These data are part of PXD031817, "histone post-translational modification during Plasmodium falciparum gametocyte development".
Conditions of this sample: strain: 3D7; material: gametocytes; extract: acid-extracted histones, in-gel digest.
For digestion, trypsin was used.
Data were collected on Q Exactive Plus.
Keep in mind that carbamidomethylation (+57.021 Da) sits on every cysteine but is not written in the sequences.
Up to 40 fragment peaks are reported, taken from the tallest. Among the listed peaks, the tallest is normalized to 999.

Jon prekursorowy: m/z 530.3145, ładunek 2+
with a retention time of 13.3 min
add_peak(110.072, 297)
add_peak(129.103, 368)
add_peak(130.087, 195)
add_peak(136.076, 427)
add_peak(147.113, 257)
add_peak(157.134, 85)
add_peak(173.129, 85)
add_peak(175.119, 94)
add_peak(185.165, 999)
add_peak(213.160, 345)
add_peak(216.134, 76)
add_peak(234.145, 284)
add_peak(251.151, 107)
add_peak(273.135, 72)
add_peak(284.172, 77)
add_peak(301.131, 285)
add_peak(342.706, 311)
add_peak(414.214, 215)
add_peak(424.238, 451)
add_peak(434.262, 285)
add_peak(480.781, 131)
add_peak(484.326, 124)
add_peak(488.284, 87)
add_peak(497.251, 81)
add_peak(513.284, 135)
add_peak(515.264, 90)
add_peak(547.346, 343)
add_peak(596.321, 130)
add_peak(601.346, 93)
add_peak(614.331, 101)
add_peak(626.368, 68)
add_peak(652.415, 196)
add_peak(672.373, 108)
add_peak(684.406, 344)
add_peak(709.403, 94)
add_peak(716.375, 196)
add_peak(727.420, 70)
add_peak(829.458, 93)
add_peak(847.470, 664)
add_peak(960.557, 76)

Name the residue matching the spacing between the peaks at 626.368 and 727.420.
The residue matching the gap of 101.052 is threonine (T), residue mass 101.048.

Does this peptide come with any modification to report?
No modification to report.

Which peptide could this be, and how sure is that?
VIYHITVSK - firm

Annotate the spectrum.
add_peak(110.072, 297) imm H
add_peak(129.103, 368) y1-H2O
add_peak(130.087, 195) y1-NH3
add_peak(136.076, 427) imm Y
add_peak(147.113, 257) y1
add_peak(157.134, 85) none
add_peak(173.129, 85) none
add_peak(175.119, 94) none
add_peak(185.165, 999) a2
add_peak(213.160, 345) b2
add_peak(216.134, 76) y2-H2O
add_peak(234.145, 284) y2
add_peak(251.151, 107) int HI
add_peak(273.135, 72) int YH-CO
add_peak(284.172, 77) none
add_peak(301.131, 285) int YH
add_peak(342.706, 311) y6++
add_peak(414.214, 215) int IYH
add_peak(424.238, 451) y7++
add_peak(434.262, 285) y4
add_peak(480.781, 131) y8++
add_peak(484.326, 124) none
add_peak(488.284, 87) none
add_peak(497.251, 81) none
add_peak(513.284, 135) b4
add_peak(515.264, 90) int YHIT
add_peak(547.346, 343) y5
add_peak(596.321, 130) none
add_peak(601.346, 93) none
add_peak(614.331, 101) none
add_peak(626.368, 68) b5
add_peak(652.415, 196) none
add_peak(672.373, 108) none
add_peak(684.406, 344) y6
add_peak(709.403, 94) b6-H2O
add_peak(716.375, 196) none
add_peak(727.420, 70) b6
add_peak(829.458, 93) y7-H2O
add_peak(847.470, 664) y7
add_peak(960.557, 76) y8

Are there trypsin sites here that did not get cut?
Missed cleavages: none.

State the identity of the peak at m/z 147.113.
Identity of m/z 147.113: y1 - the last residue (K), charge 1+.

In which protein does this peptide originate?
Gametocyte surface protein P230 (PFS230, P68874), residues 1423 to 1431.

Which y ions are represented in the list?
y1, y2, y4, y5, y6, y7 and y8.